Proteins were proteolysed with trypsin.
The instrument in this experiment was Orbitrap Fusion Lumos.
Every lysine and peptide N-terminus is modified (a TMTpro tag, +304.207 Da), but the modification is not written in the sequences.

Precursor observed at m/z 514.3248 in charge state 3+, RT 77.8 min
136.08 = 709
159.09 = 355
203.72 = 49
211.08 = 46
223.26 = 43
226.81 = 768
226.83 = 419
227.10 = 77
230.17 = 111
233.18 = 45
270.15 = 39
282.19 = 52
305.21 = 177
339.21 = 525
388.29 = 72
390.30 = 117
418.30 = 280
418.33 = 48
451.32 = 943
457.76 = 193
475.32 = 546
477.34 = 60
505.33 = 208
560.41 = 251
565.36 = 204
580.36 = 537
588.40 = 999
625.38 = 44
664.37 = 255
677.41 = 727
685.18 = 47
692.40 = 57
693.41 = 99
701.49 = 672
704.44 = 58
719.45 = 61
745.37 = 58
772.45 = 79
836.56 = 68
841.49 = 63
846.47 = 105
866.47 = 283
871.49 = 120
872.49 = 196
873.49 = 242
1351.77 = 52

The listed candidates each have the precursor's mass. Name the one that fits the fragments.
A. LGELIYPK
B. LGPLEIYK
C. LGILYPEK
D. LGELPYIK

Choice C, LGILYPEK. Matched b and y ion counts: 3 for A, 3 for B, 8 for C and 3 for D.

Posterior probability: 99%
Marked peaks: y1 at 451.32 | y2 at 580.36 | y3 at 677.41 | y3^2 at 339.21 | b1 at 418.30 | b2 at 475.32 | b3 at 588.40 | b4 at 701.49 | a1 at 390.30 | a3 at 560.41 | int PE at 227.10 | imm. Y at 136.08 | tag ion at 305.21